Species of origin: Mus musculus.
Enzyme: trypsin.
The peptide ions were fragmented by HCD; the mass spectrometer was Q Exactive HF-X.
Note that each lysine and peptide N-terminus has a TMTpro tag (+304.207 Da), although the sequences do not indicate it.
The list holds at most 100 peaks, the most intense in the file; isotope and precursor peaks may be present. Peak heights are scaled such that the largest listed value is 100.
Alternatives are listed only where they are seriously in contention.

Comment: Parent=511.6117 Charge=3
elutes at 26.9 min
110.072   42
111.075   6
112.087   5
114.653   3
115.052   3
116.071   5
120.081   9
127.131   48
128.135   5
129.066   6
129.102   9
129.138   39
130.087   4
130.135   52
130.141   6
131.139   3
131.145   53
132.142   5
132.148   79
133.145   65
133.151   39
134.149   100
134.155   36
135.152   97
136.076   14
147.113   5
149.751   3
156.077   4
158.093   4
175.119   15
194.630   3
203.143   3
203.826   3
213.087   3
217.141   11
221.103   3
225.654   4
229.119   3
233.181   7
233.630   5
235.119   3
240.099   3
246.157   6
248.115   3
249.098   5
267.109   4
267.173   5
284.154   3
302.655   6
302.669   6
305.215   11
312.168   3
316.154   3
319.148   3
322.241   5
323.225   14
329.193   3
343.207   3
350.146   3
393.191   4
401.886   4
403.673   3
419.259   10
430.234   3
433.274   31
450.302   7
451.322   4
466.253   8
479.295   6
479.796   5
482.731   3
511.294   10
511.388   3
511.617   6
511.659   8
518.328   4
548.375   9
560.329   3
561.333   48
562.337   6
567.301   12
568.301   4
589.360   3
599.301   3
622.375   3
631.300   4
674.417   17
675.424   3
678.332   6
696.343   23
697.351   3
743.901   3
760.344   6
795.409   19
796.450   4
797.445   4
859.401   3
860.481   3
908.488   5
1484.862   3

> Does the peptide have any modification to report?
Yes, report oxidation on M8.

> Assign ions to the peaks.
[(175.119, "y1 +R"), (246.157, "y2 +A"), (393.191, "y3 +M(ox)"), (631.300, "y5 +TH"), (316.154, "y5++"), (760.344, "y6 +E"), (433.274, "b1 +Q"), (561.333, "b2 +Q"), (674.417, "b3 +L"), (158.093, "y1-NH3"), (329.193, "y3-CH4SO"), (466.253, "y4-CH4SO"), (567.301, "y5-CH4SO"), (284.154, "y5-CH4SO++"), (696.343, "y6-CH4SO"), (795.409, "y7-CH4SO"), (110.072, "imm H"), (112.087, "imm R-NH3"), (305.215, "whole tag"), (127.131, "reporter"), (128.135, "reporter"), (129.138, "reporter"), (130.135, "reporter"), (130.141, "reporter"), (131.139, "reporter"), (131.145, "reporter"), (132.142, "reporter"), (132.148, "reporter"), (133.145, "reporter"), (133.151, "reporter"), (134.149, "reporter"), (134.155, "reporter"), (135.152, "reporter"), (111.075, "imm H M+1"), (562.337, "b2 M+1"), (568.301, "y5-CH4SO M+1"), (675.424, "b3 M+1"), (697.351, "y6-CH4SO M+1")]

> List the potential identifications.
QQLVETHM(ox)AR
How sure: 0.99

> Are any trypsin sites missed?
Missed sites: 0.